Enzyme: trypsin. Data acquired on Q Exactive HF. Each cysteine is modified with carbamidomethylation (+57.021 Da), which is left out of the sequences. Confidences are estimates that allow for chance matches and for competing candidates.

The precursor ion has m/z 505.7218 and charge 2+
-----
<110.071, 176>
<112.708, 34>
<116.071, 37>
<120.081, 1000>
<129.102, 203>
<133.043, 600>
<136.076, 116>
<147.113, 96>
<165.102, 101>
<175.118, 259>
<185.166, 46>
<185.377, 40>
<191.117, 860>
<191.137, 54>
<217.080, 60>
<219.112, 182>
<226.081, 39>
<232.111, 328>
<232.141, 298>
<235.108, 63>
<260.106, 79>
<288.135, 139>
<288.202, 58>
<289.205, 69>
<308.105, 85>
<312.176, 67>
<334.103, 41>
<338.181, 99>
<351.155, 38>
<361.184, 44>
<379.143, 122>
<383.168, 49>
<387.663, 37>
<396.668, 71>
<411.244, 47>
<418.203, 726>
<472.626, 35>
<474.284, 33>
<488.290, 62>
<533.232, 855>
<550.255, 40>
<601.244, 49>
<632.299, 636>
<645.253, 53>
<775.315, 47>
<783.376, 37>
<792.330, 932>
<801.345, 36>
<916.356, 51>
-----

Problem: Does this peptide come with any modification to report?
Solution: Negative.

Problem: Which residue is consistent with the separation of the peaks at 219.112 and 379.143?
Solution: The gap equals 160.031 and corresponds to cysteine (C) with carbamidomethylation, which has a residue mass of 160.031.

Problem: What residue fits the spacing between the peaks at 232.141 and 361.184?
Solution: Measured gap 129.043 versus residue mass 129.043: a match to glutamate (E).

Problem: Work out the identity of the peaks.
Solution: 120.081 (immonium F) | 133.043 (immonium C(cam)) | 175.118 (y1) | 191.117 (a2) | 219.112 (b2) | 232.111 (internal-CV-CO) | 232.141 (y2) | 260.106 (internal-CV) | 308.105 (internal-FC) | 361.184 (y3) | 379.143 (b3) | 387.663 (y7-H2O++) | 396.668 (y7++) | 418.203 (y4) | 533.232 (y5) | 632.299 (y6) | 792.330 (y7)

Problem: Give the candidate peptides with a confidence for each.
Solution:
1) AFCVDGEGR: high, 99%

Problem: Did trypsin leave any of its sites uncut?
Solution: None present.

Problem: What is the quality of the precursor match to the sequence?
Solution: Error +0.3 ppm vs. calculated m/z 505.7216.

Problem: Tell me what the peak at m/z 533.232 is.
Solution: The peak at m/z 533.232 is assigned to y5, which represents the last 5 residues (DGEGR), charge 1+.